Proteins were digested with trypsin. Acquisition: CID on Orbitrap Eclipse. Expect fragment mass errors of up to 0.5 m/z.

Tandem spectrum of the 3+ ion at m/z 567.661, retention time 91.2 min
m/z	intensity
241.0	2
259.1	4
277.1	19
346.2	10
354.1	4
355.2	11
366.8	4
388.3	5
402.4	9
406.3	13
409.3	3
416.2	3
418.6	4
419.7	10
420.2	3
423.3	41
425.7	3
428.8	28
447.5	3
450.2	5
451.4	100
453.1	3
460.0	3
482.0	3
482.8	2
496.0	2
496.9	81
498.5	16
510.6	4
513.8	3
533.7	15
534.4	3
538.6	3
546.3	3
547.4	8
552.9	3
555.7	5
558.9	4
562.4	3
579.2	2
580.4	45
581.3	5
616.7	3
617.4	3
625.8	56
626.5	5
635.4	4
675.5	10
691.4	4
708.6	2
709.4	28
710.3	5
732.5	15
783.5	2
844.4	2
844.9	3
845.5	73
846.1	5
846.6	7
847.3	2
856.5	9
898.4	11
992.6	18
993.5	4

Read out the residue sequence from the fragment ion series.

With a charge of 3+, the precursor at m/z 567.661 amounts to 1699.961 Da as a neutral molecule.

The y series goes from the C-terminus, and its starting value is water plus a proton (19.018):
y1 451.4: +432.4 = K(+304.21)
y2 580.4: +129.0 = E
y3 709.4: +129.0 = E
y4 856.5: +147.1 = F
From the last y ion up to MH+: 844.5 = a stretch of undetermined residues

Beginning at a proton (1.007), read the b ions from the N-terminus:
b2 547.4: +546.4 = perhaps E + L/I, or N + Q, after taking off the terminal +304.21 (order unknown)
b3 675.5: +128.1 = Q
b4 732.5: +57.0 = G
b5 845.5: +113.0 = L/I
b6 992.6: +147.1 = F
Last b ion to MH+ minus water: 690.4 = a stretch of undetermined residues

Reading, N- to C-terminus: (546.4 Da)QGLFEEK[TMTpro] (unresolved stretches are given as masses). Read L as L or I.

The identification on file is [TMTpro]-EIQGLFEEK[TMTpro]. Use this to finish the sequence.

[TMTpro]-EI weighs 546.334, for the gap of 546.4.
Total: 1699.964 Da calculated, 1699.961 Da from the precursor.

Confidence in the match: 99%
Peak assignments:
355.2,y3++
366.8,b4++
406.3,a1
423.3,b5++
428.8,y4++
451.4,y1
496.9,b6++
513.8,y6++
547.4,b2
562.4,y2-H2O
580.4,y2
581.3,y2 isotope
625.8,b8++
675.5,b3
691.4,y3-H2O
709.4,y3
710.3,y3 isotope
732.5,b4
845.5,b5
856.5,y4
992.6,b6
993.5,b6 isotope